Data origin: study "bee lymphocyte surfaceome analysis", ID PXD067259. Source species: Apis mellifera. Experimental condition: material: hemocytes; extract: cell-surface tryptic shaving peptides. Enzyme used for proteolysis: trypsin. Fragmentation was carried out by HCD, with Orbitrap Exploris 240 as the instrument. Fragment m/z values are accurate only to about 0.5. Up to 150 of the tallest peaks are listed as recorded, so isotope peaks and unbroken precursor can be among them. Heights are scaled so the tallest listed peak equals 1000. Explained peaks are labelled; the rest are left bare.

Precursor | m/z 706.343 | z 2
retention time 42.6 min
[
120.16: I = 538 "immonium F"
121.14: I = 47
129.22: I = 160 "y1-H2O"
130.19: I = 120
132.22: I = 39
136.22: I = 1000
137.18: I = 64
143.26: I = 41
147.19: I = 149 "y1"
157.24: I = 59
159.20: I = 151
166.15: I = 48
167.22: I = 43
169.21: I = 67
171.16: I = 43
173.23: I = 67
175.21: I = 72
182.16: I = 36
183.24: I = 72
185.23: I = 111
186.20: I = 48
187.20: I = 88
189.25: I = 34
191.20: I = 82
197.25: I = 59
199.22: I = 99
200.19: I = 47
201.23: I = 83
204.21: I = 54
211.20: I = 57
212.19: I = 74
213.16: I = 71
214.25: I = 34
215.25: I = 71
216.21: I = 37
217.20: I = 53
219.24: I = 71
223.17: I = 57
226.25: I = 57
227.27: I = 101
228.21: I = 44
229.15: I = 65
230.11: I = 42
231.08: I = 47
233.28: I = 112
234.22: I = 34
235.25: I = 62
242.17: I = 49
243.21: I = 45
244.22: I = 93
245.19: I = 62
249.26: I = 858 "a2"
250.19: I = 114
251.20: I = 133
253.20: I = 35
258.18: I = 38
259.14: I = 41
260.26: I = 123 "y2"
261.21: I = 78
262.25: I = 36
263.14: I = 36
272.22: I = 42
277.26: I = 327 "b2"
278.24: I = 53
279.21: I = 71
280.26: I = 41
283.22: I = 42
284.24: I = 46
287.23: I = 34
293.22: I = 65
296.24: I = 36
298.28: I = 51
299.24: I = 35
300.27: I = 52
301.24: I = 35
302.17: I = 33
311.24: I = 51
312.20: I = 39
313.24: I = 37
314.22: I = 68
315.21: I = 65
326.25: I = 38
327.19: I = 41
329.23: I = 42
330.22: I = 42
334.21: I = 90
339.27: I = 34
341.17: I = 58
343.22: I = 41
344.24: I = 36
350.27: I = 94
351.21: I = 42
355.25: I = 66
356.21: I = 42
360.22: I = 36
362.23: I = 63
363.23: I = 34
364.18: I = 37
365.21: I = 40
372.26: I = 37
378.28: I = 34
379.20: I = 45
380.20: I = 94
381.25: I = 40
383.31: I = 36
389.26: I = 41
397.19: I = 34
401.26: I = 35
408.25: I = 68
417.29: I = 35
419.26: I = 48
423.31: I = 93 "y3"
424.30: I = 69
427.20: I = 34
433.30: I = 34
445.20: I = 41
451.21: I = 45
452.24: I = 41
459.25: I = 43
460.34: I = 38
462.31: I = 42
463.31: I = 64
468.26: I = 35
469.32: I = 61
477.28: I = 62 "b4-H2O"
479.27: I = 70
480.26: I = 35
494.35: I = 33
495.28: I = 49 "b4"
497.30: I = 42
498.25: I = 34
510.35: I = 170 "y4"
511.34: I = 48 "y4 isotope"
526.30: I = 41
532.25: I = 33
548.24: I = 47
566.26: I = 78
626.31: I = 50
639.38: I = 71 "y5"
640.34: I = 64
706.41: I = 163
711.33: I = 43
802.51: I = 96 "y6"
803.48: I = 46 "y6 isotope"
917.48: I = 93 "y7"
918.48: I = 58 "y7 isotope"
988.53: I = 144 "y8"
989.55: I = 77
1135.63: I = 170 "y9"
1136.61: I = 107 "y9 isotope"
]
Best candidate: YLFADYESYIK [almost certain, 99%]
Molecular formula: C69H94N12O20; Calculated mass: 1410.6707 Da; Bonds covered: 9 of 10; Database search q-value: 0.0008